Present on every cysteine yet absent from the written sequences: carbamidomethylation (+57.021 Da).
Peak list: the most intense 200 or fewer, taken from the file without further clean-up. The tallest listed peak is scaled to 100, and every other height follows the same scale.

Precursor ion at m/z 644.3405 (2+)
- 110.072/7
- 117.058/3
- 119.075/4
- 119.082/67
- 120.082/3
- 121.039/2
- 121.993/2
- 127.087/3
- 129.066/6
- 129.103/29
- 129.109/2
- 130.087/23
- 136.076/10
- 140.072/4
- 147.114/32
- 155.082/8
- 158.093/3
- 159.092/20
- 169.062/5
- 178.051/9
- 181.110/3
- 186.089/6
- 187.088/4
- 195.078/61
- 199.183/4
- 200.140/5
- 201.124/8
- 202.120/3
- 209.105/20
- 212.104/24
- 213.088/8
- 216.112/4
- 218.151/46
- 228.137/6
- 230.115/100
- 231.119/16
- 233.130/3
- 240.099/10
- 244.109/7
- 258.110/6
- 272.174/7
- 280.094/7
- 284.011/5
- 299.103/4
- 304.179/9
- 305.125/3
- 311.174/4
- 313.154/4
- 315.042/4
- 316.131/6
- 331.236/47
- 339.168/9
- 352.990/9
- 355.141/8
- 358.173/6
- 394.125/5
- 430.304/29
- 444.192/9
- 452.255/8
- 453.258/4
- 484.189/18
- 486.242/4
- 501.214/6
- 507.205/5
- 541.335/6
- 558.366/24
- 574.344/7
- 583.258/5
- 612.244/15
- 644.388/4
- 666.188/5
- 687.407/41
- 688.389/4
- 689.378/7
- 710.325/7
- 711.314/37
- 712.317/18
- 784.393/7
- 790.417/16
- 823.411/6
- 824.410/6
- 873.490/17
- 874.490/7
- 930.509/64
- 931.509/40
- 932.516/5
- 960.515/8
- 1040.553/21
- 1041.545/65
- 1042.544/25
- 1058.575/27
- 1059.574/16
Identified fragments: 147.114 y1; 218.151 y2; 331.236 y3; 430.304 y4; 558.366 y5; 687.407 y6; 873.490 y7; 930.509 y8; 1058.575 y9; 230.115 b2; 358.173 b3; 129.103 y1-18; 130.087 y1-17; 200.140 y2-18; 201.124 y2-17; 541.335 y5-17; 1040.553 y9-18; 1041.545 y9-17; 212.104 b2-18; 213.088 b2-17; 202.120 a2; 158.093 int(QG-28); 186.089 int(QG); 216.112 int(GW-28); 228.137 int(QV); 240.099 int(EQ-18); 244.109 int(GW); 258.110 int(EQ); 316.131 int(WE); 444.192 int(WEQ); 501.214 int(QGWE); 159.092 immonium W; 231.119 b2 M+1; 874.490 y7 M+1; 931.509 y8 M+1; 932.516 y8 M+2; 1042.544 y9-17 M+1; 1059.574 y9 M+1
Peptide: TQQGWEQVLAK 99%
Calculated mass: 1286.6619 Da
Error: +3.5 ppm
Matched intensity: 62%
Protein match: Sec1 family domain-containing protein 2 (SCFD2, Q8WU76)
Location: 10-20
Residues the ladder does not order: T1-Q2

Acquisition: Source organism: Homo sapiens. Fragmentation used: HCD.